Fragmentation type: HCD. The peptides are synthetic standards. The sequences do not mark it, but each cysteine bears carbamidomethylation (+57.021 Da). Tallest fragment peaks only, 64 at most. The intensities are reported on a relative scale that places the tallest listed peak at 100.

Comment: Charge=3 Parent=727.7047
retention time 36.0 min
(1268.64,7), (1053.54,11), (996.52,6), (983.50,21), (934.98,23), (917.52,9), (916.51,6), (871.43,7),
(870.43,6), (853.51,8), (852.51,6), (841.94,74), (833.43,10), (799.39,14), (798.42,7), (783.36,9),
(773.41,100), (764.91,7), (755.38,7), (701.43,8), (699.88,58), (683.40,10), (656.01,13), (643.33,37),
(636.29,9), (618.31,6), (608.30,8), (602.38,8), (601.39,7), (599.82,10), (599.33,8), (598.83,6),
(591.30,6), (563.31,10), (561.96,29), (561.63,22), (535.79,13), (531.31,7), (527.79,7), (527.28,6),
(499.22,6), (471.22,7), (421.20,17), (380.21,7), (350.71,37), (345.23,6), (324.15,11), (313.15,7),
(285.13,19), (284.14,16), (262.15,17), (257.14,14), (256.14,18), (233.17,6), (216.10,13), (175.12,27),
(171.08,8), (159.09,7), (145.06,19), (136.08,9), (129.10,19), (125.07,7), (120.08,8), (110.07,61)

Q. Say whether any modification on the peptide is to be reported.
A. No, nothing to report.

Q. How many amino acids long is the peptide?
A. Number of residues: 20.

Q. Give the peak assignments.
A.
| m/z | ion |
|---|---|
| 175.12 | y(1) +R |
| 345.23 | y(3) +AV |
| 350.71 | y(6) 2+ +AQR |
| 535.79 | y(10) 2+ |
| 599.82 | y(11) 2+ +Q |
| 643.33 | y(12) 2+ +S |
| 699.88 | y(13) 2+ +L |
| 773.41 | y(14) 2+ +F |
| 841.94 | y(15) 2+ +H |
| 934.98 | y(16) 2+ +W |
| 983.50 | y(17) 2+ +P |
| 656.01 | y(17) 3+ |
| 145.06 | b(2) +SG |
| 216.10 | b(3) +A |
| 313.15 | b(4) +P |
| 636.29 | b(6) +WH |
| 783.36 | b(7) +F |
| 683.40 | y(6)-NH3 |
| 798.42 | y(7)-NH3 |
| 996.52 | y(9)-NH3 |
| 1053.54 | y(10)-NH3 |
| 527.28 | y(10)-NH3 2+ |
| 591.30 | y(11)-NH3 2+ |
| 1268.64 | y(12)-NH3 |
| 764.91 | y(14)-NH3 2+ |
| 833.43 | y(15)-NH3 2+ |
| 608.30 | a(6) |
| 256.14 | int PW-CO |
| 257.14 | int HF-CO |
| 284.14 | int PW |
| 285.13 | int HF |
| 324.15 | int WH |
| 421.20 | int PWH |
| 110.07 | Imm-H |
| 120.08 | Imm-F |
| 159.09 | Imm-W |

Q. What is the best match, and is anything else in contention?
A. SGAPWHFLSQGPTDAQRAVR [99%]